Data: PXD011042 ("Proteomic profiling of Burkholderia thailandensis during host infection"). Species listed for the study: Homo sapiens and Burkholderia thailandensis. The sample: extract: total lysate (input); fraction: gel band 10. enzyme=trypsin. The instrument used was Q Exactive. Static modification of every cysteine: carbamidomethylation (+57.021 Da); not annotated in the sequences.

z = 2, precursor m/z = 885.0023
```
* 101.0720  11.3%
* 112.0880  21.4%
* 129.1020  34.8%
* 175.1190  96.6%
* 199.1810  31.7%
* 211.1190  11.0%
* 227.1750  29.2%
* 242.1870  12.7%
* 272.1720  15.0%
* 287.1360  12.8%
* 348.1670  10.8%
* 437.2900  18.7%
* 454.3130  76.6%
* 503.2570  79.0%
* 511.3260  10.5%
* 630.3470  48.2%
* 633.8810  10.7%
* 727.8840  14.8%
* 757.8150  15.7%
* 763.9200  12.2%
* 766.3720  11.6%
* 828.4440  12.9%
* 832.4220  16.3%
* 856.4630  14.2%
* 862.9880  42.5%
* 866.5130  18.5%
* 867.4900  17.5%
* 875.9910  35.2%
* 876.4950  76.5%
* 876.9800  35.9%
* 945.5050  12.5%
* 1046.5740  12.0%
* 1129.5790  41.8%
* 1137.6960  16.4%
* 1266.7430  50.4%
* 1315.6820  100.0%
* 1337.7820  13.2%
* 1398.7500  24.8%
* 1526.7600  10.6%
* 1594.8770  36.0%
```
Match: LLARPTATLSLEAQER
Estimated confidence: 0.99
Mods: none
Chemical formula: C76H133N23O25
Precursor error: +3.2 ppm
Matched intensity: 65%
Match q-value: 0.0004
Protein's organism: Burkholderia thailandensis
Stretches of unproven order: A3-R4, P5-T8, S10-L11, Q14-E15
Peak annotations: y12 at 1315.68, y1 at 175.12, y4 at 503.26, b4 at 454.31, precursor-NH3^2 at 876.50, b12 at 1266.74, b15 at 1594.88, precursor-H2O^2 at 875.99, a2 at 199.18, b2 at 227.18, immonium R-NH3 at 112.09, b4-NH3 at 437.29, b11 at 1137.70, y7 at 832.42, y13-NH3^2 at 727.88, b13 at 1337.78, y2-NH3 at 287.14, y8 at 945.51, immonium Q at 101.07, b12^2 at 633.88